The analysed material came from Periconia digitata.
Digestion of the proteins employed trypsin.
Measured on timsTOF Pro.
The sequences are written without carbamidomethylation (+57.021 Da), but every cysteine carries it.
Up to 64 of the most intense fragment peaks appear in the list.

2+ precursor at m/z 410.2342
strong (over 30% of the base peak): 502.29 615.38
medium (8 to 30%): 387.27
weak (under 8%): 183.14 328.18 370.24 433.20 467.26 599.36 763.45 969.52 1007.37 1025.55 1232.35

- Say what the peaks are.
  * 387.27 = y3
* 502.29 = y4
* 615.38 = y5
* 433.20 = b4
* 370.24 = y3-NH3

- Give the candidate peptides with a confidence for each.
  GFLDVLR
Confidence in the match: probable

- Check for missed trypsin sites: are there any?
  Missed sites: 0.

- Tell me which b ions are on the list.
  b4.

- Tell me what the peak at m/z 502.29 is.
  Peak m/z 502.29 -> y4: the last 4 residues (DVLR), charge 1+.